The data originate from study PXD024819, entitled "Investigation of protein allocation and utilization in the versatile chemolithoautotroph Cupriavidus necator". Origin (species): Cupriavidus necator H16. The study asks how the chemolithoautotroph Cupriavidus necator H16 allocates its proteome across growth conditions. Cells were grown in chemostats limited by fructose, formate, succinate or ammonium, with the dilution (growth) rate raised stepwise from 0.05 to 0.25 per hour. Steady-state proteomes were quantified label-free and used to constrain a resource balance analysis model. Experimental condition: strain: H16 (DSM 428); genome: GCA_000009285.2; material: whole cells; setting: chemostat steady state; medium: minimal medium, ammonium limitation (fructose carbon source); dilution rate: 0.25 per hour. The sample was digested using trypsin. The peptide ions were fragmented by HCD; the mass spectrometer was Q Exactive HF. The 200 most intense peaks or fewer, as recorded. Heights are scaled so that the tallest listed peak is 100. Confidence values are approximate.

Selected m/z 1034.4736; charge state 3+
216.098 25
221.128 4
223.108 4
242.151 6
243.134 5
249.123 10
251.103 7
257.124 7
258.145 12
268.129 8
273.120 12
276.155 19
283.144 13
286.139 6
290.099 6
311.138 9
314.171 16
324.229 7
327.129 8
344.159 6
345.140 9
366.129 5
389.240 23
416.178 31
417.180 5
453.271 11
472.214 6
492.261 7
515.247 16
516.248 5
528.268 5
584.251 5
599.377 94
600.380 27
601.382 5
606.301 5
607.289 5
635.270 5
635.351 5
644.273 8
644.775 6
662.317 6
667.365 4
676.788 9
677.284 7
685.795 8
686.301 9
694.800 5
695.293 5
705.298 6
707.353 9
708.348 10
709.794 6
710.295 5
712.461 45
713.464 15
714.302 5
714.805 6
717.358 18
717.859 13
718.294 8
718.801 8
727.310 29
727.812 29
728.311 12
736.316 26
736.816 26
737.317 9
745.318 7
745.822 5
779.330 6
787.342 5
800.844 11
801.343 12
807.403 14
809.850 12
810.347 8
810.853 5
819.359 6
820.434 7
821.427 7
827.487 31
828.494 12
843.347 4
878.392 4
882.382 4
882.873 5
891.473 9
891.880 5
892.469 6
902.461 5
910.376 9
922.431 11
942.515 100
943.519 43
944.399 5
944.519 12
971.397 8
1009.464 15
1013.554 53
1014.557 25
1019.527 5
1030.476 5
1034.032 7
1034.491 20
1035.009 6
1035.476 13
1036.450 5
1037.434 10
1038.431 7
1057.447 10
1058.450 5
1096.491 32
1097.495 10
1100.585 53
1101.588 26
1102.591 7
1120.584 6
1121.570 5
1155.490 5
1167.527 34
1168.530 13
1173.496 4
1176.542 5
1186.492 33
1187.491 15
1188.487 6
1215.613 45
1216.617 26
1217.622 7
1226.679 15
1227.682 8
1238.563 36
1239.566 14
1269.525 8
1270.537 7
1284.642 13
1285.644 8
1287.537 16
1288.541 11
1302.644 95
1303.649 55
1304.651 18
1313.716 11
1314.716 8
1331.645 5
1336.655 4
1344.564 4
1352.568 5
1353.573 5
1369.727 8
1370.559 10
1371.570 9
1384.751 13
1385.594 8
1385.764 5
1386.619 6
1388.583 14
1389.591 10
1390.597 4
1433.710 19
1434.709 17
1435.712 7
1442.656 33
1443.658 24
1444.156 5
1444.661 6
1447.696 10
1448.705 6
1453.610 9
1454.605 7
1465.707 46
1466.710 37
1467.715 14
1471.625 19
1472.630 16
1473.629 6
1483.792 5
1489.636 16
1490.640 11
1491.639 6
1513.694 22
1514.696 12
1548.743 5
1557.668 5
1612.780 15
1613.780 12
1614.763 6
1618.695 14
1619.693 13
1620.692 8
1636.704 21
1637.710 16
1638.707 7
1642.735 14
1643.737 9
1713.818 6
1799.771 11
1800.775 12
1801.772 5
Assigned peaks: 276.155 is y2 | 389.240 is y3 | 599.377 is y5 | 712.461 is y6 | 827.487 is y7 | 942.515 is y8 | 1013.554 is y9 | 1100.585 is y10 | 1215.613 is y11 | 1302.644 is y12 | 1465.707 is y13 | 1612.780 is y14 | 1713.818 is y15 | 216.098 is b2 | 273.120 is b3 | 344.159 is b4 | 472.214 is b5 | 910.376 is b8 | 1057.447 is b9 | 1186.492 is b10 | 1287.537 is b11 | 644.273 is b11++ | 1388.583 is b12 | 694.800 is b12++ | 1489.636 is b13 | 745.318 is b13++ | 1636.704 is b14 | 1799.771 is b15 | 258.145 is y2-H2O | 1284.642 is y12-H2O | 1447.696 is y13-H2O | 327.129 is b4-NH3 | 1269.525 is b11-H2O | 635.270 is b11-H2O++ | 685.795 is b12-H2O++ | 1471.625 is b13-H2O | 736.316 is b13-H2O++ | 1618.695 is b14-H2O | 809.850 is b14-H2O++ | 891.880 is b15-NH3++ | 882.382 is a8 | 221.128 is internal TF-CO | 223.108 is internal YS-CO | 243.134 is internal LE | 249.123 is internal TF | 251.103 is internal YS | 257.124 is internal QGA | 283.144 is internal FY-CO | 290.099 is internal SDS | 311.138 is internal FY | 324.229 is internal LPL | 366.129 is internal YSD | 453.271 is internal PLLE | 600.380 is y5 13C | 601.382 is y5 13C2 | 644.775 is b11++ 13C | 686.301 is b12-H2O++ 13C | 713.464 is y6 13C | 736.816 is b13-H2O++ 13C | 737.317 is b13-H2O++ 13C2 | 745.822 is b13++ 13C | 810.347 is b14-H2O++ 13C | 810.853 is b14-H2O++ 13C2 | 828.494 is y7 13C | 943.519 is y8 13C | 944.519 is y8 13C2 | 1014.557 is y9 13C | 1058.450 is b9 13C | 1101.588 is y10 13C | 1102.591 is y10 13C2 | 1187.491 is b10 13C | 1188.487 is b10 13C2 | 1216.617 is y11 13C | 1217.622 is y11 13C2 | 1270.537 is b11-H2O 13C | 1285.644 is y12-H2O 13C | 1288.541 is b11 13C | 1303.649 is y12 13C | 1304.651 is y12 13C2 | 1389.591 is b12 13C | 1390.597 is b12 13C2 | 1448.705 is y13-H2O 13C | 1466.710 is y13 13C | 1467.715 is y13 13C2 | 1472.630 is b13-H2O 13C | 1473.629 is b13-H2O 13C2 | 1490.640 is b13 13C | 1491.639 is b13 13C2 | 1613.780 is y14 13C | 1619.693 is b14-H2O 13C | 1620.692 is b14-H2O 13C2 | 1637.710 is b14 13C | 1638.707 is b14 13C2 | 1800.775 is b15 13C | 1801.772 is b15 13C2
Top hit: SQGAQWDHFETTTFYSDSAN(deam)DLPLLEK (prob. 99%)
Mass error: +1.7 ppm
Backbone bonds with an ion: 21 of 26
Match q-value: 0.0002
Order not shown by the fragments: S1-Q2, W6-H8, P23-L24, E26-K27